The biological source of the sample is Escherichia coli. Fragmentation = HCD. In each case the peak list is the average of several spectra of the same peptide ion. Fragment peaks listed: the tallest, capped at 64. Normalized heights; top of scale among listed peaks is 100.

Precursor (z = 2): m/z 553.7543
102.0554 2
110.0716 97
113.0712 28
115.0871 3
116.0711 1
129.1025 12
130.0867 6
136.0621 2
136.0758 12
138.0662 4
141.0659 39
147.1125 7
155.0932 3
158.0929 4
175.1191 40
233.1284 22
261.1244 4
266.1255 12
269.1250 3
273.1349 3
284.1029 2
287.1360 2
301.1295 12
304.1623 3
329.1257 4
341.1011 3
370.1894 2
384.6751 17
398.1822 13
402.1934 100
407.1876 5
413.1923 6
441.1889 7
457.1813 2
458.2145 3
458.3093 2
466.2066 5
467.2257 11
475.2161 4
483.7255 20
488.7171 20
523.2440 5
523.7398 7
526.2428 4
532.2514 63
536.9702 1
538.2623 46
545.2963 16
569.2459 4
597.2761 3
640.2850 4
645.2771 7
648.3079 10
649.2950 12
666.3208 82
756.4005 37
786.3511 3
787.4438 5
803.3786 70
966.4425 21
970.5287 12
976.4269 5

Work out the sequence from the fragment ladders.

Taking the precursor at m/z 553.7543 with its charge of 2+, we get a neutral mass of 1105.494 Da.

The y series is read from the C-terminus and starts from water plus a proton (19.018):
y1 175.1191: +156.1013 = R
y2 304.1623: +129.0432 = E
y3 467.2257: +163.0634 = Y
y4 538.2623: +71.0366 = A
y5 666.3208: +128.0585 = Q
y7 966.4425: +300.1217 = perhaps H + Y, or N + W (order unknown)
End of the y ladder to MH+: 140.06 = P with the terminal +43.01

With a proton (1.007) as the starting point, the b ladder from the N-terminus reads:
b1 141.0659: +140.0586 = P with the terminal +43.01
b3 441.1889: +300.1230 = perhaps H + Y, or N + W (order unknown)
b4 569.2459: +128.0570 = Q
b5 640.2850: +71.0391 = A
(MH+ - H2O) less the final b ion: 448.21 = residues not identified by this step

Putting the steps together: [+43.0058]-P[300.1230]QAYER. This is not a full sequence.

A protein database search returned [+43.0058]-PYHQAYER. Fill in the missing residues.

300.1230: YH, 300.122 by calculation
Total: 1105.494 Da calculated, 1105.494 Da from the precursor.

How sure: 99%
Marked peaks:
mz,ion
102.06,E immonium
110.07,H immonium
113.07,a1
136.08,Y immonium
141.07,b1
158.09,y1-NH3
175.12,y1
261.12,y4-NH3 2+
266.13,int. HQ
273.13,int. YH-CO
287.14,y2-NH3
301.13,int. YH
304.16,y2
402.19,y6 2+
413.19,a3
441.19,b3
467.23,y3
475.22,y7-NH3 2+
483.73,y7 2+
538.26,y4
569.25,b4
640.29,b5
648.31,y5-H2O
649.30,y5-NH3
666.32,y5
966.44,y7